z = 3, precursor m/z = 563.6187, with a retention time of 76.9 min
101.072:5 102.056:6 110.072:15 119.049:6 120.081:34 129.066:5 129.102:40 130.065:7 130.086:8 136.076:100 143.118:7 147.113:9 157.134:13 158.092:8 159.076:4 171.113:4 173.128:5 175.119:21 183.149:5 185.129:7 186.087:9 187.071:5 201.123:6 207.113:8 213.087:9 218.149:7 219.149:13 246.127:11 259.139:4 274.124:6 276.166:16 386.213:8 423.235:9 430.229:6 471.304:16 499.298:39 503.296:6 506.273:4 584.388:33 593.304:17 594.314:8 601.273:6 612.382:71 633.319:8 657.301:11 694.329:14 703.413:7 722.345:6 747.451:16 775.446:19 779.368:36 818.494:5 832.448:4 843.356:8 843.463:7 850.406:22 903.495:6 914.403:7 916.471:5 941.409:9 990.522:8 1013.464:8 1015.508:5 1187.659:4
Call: RASALLYAGESM(+15.99)FTR - firm, 99%
PTMs: oxidation on M12 | Elemental formula: C73H117N21O23S | Monoisotopic mass: 1687.8352 Da | Taxon: Homo sapiens | Precursor neutral mass: 1687.834 Da
Ions assigned:
101.072  internal-AG-CO
102.056  imm. E
120.081  imm. F
129.066  internal-AG
136.076  imm. Y
157.134  internal-AL-CO
158.092  b3^2
159.076  internal-AS
175.119  y1
185.129  internal-AL
187.071  internal-GE
259.139  y2-NH3
276.166  y2
386.213  b4
423.235  y3
471.304  a5
499.298  b5
506.273  y4-CH4SO
584.388  a6
593.304  y5-CH4SO
612.382  b6
657.301  y5
722.345  y13-H2O^2
747.451  a7
775.446  b7
779.368  y7-CH4SO
850.406  y8-CH4SO
903.495  b9
914.403  y8
1013.464  y9-CH4SO

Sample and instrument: Species of origin: Homo sapiens. Sample conditions: material: primary fibroblasts; treatment: untreated control; extract: cytoplasmic fraction; method: LC-MS/MS data-dependent, Q Exactive, label-free. Proteins were proteolysed with trypsin. Fragment ions were generated by HCD.